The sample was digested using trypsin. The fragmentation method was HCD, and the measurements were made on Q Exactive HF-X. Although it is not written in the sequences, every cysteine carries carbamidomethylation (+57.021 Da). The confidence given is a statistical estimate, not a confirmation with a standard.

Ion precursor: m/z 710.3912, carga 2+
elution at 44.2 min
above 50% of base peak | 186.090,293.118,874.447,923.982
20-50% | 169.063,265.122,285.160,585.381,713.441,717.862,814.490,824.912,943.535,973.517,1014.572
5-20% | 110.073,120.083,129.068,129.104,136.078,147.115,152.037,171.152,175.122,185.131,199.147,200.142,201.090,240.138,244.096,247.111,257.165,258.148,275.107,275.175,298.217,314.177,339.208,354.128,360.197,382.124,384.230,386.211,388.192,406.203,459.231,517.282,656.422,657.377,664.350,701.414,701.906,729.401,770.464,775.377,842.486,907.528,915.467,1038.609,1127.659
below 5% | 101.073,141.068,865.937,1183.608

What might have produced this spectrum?
EYIAETGAPITVR
Reliability: almost certain

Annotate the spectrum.
293.118: b2 | 1014.572: y10 | 814.490: y8 | 713.441: y7 | 265.122: a2 | 943.535: y9 | 585.381: y5 | 388.192: b3-H2O | 406.203: b3 | 1127.659: y11 | 175.122: y1 | 656.422: y6 | 275.107: b2-H2O | 339.208: GAPI internal | 257.165: y2-NH3 | 136.078: imm Y | 459.231: b4-H2O | 314.177: IAE internal
Probably mixed in: GQVVVVDGERDEALFNQQK (3+, m/z 711.04): 147.115: y1 | 186.090: b2 | 275.175: y2 | 285.160: b3 | 384.230: b4 | 517.282: y4 | 664.350: y5